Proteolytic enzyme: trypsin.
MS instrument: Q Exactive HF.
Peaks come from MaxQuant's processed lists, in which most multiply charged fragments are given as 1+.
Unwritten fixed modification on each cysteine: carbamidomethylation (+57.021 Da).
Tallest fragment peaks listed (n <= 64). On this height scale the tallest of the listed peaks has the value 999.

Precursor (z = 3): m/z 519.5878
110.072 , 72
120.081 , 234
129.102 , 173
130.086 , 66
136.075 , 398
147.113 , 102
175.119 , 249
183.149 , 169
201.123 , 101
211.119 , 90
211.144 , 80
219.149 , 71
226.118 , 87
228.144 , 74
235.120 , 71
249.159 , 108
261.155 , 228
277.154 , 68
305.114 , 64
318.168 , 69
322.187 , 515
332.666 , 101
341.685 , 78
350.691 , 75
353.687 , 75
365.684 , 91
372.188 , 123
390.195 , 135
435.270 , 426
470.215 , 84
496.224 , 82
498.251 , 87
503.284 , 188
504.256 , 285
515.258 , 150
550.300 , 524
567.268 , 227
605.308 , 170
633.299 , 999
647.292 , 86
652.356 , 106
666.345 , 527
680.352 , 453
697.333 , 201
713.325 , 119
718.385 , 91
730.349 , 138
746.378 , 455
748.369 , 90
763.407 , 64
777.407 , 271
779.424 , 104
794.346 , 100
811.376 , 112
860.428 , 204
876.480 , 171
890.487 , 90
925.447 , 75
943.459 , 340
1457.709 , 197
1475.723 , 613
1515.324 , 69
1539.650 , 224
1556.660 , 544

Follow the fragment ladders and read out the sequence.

The precursor ion (m/z 519.5878, charge 3+) has a neutral mass of 1555.742 Da.

y ladder as read from the C-terminus, with water plus a proton (19.018) as the base:
y1 175.119: +156.101 = R
y2 322.187: +147.068 = F
y3 435.270: +113.083 = L/I
y4 550.300: +115.030 = D
y5 697.333: +147.033 = M(+15.99)
y6 811.376: +114.043 = N
Remaining mass between the last y ion and MH+: 745.37 = a gap, left open

b ladder as read from the N-terminus, with a proton (1.007) as the base:
b2 228.144: +227.137 = a gap that may be A + R, or L/I + N, or Q + V (this step gives no order)
b4 504.256: +276.112 = a gap that may be E + F (this step gives no order)
b5 633.299: +129.043 = E
b6 746.378: +113.079 = L/I
b7 860.428: +114.050 = N

These singly charged ions give only part of the sequence: (227.137 Da)(276.112 Da)ELNM[Oxidation]DLFR. Leu and Ile weigh the same, so both are written L.

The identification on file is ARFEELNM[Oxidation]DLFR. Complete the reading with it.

AR weighs 227.138, for the gap of 227.137.
FE weighs 276.111, for the gap of 276.112.
The whole peptide comes to 1555.745 Da, against 1555.742 measured.

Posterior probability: 0.99
Ion assignments:
m/z 175.119: y1 +R
m/z 322.187: y2 +F
m/z 435.270: y3 +L
m/z 550.300: y4 +D
m/z 697.333: y5 +M[Oxidation]
m/z 811.376: y6 +N
m/z 228.144: b2 +AR
m/z 504.256: b4 +FE
m/z 633.299: b5 +E
m/z 746.378: b6 +L
m/z 860.428: b7 +N
m/z 794.346: y6-NH3
m/z 211.119: b2-NH3
m/z 943.459: b8-CH4SO
m/z 605.308: a5
m/z 718.385: a6
m/z 120.081: F immonium